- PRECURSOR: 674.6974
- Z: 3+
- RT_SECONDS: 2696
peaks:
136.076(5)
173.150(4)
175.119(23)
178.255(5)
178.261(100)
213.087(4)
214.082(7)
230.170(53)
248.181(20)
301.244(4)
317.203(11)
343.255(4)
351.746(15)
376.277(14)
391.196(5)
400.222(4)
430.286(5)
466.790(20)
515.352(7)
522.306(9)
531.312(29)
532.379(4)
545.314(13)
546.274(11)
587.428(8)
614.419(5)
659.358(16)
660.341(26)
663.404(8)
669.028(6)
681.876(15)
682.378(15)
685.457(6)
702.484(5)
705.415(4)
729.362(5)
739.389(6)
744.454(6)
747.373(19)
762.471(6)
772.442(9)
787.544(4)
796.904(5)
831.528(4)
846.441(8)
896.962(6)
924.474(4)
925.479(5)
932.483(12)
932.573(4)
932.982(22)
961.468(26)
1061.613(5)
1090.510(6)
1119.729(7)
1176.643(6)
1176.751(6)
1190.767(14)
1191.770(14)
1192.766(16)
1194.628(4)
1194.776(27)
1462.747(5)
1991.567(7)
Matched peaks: y1 = 175.12, y2 = 532.38, y4 = 702.48, y4++ = 351.75, y5 = 831.53, y6 = 932.57, y6++ = 466.79, y7 = 1061.61, y7++ = 531.31, y8 = 1176.64, y10++ = 681.88, y11++ = 739.39, y12++ = 796.90, b1 = 317.20, b2 = 430.29, b3 = 545.31, b4 = 660.34, b5 = 747.37, b6 = 846.44, b7 = 961.47, b8 = 1090.51, y2-NH3 = 515.35, y3-NH3 = 614.42, y4-NH3 = 685.46, y7-H2O++ = 522.31, b5-H2O = 729.36, p-NH3+++ = 669.03, tag ion = 230.17, y10++ M+1 = 682.38
Potential peptides:
1. (tmt)-SLDDSVDETEAVK(tmt)R [almost certain]
Modifications: a TMT 6/10/11-plex tag on the N-terminus and a TMT 6/10/11-plex tag on K13; Elemental formula: C79[13C]8H146N20[15N]2O32; Backbone bonds with an ion: 12 of 13; Neutral mass: 2021.070 Da; Cleavage: one end was not made by the enzyme

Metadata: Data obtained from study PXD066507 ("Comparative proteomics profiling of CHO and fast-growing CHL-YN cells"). The specimen is from Cricetulus griseus. Sample details: tmt channels: CHO-K1-IgG cells, CHL-YN-IgG cells, lung tissue (triplicates); fraction: 23. Peptides were generated by digestion with trypsin. Instrument: Orbitrap Fusion Lumos, HCD.